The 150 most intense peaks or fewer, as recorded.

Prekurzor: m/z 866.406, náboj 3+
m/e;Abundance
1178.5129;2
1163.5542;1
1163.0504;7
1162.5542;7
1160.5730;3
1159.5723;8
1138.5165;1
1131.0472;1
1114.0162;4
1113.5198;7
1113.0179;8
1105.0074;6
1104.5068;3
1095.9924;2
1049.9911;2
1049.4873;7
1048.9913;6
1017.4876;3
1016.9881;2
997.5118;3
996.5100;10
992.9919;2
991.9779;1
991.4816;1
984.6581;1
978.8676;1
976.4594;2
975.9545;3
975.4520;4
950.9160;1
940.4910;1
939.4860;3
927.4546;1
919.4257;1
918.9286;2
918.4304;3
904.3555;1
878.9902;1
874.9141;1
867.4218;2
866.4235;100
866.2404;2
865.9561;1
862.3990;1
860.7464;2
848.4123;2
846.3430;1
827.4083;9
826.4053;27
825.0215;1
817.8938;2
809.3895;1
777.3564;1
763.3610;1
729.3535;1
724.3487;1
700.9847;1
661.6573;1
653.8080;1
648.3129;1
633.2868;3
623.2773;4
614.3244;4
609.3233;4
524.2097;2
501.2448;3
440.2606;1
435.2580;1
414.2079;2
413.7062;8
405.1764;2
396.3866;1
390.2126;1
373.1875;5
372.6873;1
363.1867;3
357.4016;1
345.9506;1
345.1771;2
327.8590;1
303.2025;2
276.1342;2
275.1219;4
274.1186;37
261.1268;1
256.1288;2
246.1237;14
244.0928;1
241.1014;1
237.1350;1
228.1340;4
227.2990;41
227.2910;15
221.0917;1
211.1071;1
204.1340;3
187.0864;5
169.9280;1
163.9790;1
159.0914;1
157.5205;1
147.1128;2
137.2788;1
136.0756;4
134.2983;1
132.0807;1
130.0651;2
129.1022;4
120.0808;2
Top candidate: SWVQFNSNSQLM(ox)YGLPDSSHVGK - very strong, 99%
Share of listed intensity explained: 53%
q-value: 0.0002
Protein match: Dystroglycan 1 (DAG1, Q14118)
Residues: 550-572
Organism: Homo sapiens
Precursor neutral mass: 2596.196 Da
Order taken from the database: S1-W2, S9-Q10
Peak assignments:
120.08,imm F
129.10,y1-H2O+
136.08,imm Y
147.11,y1+
159.09,imm W
204.13,y2+
221.09,YG internal
228.13,VQ internal
237.14,HV internal
246.12,a2+
261.13,LM(ox) internal
274.12,b2+
275.12,b2+ isotope
276.13,QF internal
303.20,y3+
373.19,b3+
413.71,y8++
414.21,y8++ isotope
440.26,y4+
501.24,b4+
524.21,PDSSH internal
614.32,y6+
623.28,PDSSHV internal
648.31,b5+
653.81,y12++
729.35,y7+
817.89,y15++
826.41,y8+
827.41,y8+ isotope
874.91,y16++
918.43,y17++
918.93,y17++ isotope
919.43,y17++ 2nd isotope
939.49,y9+
940.49,y9+ isotope
975.45,y18++
975.95,y18++ isotope
976.46,y18++ 2nd isotope
996.51,y10+
997.51,y10+ isotope
1016.99,y19-CH4SO++
1017.49,y19-CH4SO++ isotope
1048.99,y19++
1049.49,y19++ isotope
1049.99,y19++ 2nd isotope
1104.51,y20-NH3++
1105.01,y20-NH3++ isotope
1113.02,y20++
1113.52,y20++ isotope
1114.02,y20++ 2nd isotope
1159.57,y11+
1160.57,y11+ isotope
1162.55,y21++
1163.05,y21++ isotope
1163.55,y21++ 2nd isotope
1178.51,b10+

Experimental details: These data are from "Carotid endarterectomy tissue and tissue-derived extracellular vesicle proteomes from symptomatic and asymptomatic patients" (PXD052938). The material is from Homo sapiens. Digestion: trypsin. MS instrument: Orbitrap Exploris 480 | fragmentation: HCD.